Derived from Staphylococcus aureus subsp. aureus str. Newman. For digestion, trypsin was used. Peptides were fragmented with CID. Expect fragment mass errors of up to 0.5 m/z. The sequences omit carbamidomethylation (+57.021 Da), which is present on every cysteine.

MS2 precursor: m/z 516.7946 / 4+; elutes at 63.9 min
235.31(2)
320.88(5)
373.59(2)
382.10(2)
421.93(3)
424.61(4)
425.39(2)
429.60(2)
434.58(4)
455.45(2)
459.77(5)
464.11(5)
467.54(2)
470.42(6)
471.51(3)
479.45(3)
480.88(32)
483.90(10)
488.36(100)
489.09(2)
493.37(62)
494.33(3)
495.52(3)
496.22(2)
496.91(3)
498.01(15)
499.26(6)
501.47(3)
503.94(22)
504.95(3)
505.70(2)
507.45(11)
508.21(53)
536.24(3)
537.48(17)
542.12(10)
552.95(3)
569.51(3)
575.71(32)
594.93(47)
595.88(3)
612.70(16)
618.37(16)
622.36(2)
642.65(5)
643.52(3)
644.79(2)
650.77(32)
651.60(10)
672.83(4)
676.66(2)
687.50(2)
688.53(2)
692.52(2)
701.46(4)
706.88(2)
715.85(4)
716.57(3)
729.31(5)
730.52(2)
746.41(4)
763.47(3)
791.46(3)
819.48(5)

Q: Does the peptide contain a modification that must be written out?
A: Yes: a heavy SILAC label on K6, a heavy SILAC label on K14 and a heavy SILAC label on K19.

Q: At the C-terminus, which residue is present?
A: K, lysine.

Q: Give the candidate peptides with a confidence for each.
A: NPQTGK[Label:13C(6)15N(2)]EIDIPASK[Label:13C(6)15N(2)]VPAFK[Label:13C(6)15N(2)]
Chance of being right: 99%

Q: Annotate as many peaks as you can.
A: y9++ at 480.88, b5+ at 498.01, y10++ at 537.48, y15+++ at 542.12, y16+++ at 575.71, y11++ at 594.93, y17-H2O+++ or y17-NH3+++ at 612.70, y17+++ at 618.37, y18+++ at 650.77, b7+ at 763.47

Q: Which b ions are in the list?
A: b5 and b7.

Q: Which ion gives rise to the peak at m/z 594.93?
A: What appears at m/z 594.93 is y11++, namely the last 11 residues (DIPASKVPAFK), charge 2+.

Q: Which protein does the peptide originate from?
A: DNA-binding protein HU (hup, Q99U17), residues 62 to 80.

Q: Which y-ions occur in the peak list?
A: y9, y10, y11, y15, y16, y17 and y18.